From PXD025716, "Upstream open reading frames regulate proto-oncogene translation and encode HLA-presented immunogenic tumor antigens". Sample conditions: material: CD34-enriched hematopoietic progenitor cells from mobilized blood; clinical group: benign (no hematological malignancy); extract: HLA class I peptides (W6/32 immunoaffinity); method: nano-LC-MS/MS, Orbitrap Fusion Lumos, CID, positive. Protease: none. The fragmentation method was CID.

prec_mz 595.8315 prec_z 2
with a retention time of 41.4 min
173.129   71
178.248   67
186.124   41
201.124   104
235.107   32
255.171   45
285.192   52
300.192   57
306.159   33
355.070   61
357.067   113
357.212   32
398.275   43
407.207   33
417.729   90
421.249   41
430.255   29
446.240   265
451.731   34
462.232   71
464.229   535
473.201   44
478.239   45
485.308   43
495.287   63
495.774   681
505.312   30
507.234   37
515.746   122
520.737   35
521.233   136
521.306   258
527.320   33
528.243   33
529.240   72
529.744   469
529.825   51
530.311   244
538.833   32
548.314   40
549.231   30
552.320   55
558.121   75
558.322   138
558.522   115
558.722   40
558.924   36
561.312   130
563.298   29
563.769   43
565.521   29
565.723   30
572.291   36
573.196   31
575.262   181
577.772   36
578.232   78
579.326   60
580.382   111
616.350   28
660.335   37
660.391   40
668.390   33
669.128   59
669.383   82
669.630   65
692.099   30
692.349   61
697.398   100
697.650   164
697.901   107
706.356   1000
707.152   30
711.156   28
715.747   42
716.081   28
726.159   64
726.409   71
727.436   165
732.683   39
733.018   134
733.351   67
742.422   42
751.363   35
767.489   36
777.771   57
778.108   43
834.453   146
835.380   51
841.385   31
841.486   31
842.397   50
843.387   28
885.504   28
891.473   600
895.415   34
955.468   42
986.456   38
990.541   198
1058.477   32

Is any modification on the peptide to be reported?
No reportable modification.

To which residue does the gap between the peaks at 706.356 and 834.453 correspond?
Here the gap is 128.097, a match for lysine (K) with its residue mass of 128.095.

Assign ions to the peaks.
y(2) +RM	306.16
y(3) +T	407.21
y(4) +G	464.23
y(6) +LE	706.36
y(7) +K	834.45
y(7)^2	417.73
y(8) +G	891.47
y(8)^2	446.24
y(9) +V	990.54
y(9)^2	495.77
y(10)^2 +L	552.32
b(2) +SL	201.12
b(3) +V	300.19
b(4) +G	357.21
b(5) +K	485.31
b(7) +LE	727.44
b(9) +GT	885.50
b(10)^2 +R	521.31
y(5)-H2O	575.26
b(6)-H2O	580.38
a(2)	173.13
int. GK	186.12
int. VGK	285.19
int. LVGK	398.28

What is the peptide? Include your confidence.
#1 SLVGKLEGTRM: 0.99

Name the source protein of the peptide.
U5 small nuclear ribonucleoprotein 200 kDa helicase (SNRNP200, O75643), residues 42 to 52.